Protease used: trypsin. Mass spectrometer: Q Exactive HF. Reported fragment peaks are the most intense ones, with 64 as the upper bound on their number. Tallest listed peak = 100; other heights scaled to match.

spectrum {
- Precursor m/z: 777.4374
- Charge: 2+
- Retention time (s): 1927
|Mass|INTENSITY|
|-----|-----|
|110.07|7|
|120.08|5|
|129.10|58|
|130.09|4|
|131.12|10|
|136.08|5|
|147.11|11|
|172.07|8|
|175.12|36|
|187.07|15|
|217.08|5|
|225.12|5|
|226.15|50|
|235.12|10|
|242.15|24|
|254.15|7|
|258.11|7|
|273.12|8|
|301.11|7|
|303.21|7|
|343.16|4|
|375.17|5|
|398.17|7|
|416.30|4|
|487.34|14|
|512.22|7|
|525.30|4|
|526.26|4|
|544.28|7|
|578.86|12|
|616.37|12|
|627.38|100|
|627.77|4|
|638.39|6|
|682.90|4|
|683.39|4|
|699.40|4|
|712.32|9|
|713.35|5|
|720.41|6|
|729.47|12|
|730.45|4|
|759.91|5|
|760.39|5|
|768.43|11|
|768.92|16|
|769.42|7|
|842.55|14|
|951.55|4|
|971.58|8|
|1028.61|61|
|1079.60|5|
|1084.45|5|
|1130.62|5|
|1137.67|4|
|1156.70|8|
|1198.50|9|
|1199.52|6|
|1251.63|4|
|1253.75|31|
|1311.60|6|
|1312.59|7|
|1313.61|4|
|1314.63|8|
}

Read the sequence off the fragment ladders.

From precursor m/z 777.4374 and charge 2+, the neutral mass comes to 1552.860 Da.

y series, read from the C-terminus, starting from water plus a proton (19.018):
y1 175.12: +156.10 = R
y2 303.21: +128.09 = K
y3 416.30: +113.09 = L/I
y4 487.34: +71.04 = A
y5 616.37: +129.03 = E
y6 729.47: +113.10 = L/I
y7 842.55: +113.08 = L/I
y8 971.58: +129.03 = E
y9 1028.61: +57.03 = G
y10 1156.70: +128.09 = K
y11 1253.75: +97.05 = P
Final y -> MH+: 300.12 = possibly H + Y, or N + W

b ions in order from the N-terminus, measured from a proton (1.007):
b 172.07: +171.06 = possibly G + N
b 301.11: +129.04 = E
b 398.17: +97.06 = P
b 526.26: +128.09 = K
b 712.32: +186.06 = possibly W, or A + D, or E + G

Sequence with mass gaps: {171.06}EPKGELLEALKR. L stands for leucine or isoleucine, which have the same mass.

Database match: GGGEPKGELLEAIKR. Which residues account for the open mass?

The gap of 171.06 is GGG, calculated 171.064.
The whole peptide comes to 1552.857 Da, against 1552.860 measured.

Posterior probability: 99%
What each peak is: 172.07 -> b3+, 175.12 -> y1+, 187.07 -> internal-GE, 226.15 -> internal-PK, 273.12 -> a4+, 301.11 -> b4+, 303.21 -> y2+, 398.17 -> b5+, 416.30 -> y3+, 487.34 -> y4+, 525.30 -> internal-PKGEL, 526.26 -> b6+, 578.86 -> y10++, 616.37 -> y5+, 627.38 -> y11++, 638.39 -> internal-PKGELL, 682.90 -> y12-H2O++, 683.39 -> y12-NH3++, 712.32 -> b8+, 720.41 -> y13++, 729.47 -> y6+, 768.43 -> prec-H2O++, 768.92 -> prec-NH3++, 842.55 -> y7+, 971.58 -> y8+, 1028.61 -> y9+, 1156.70 -> y10+, 1253.75 -> y11+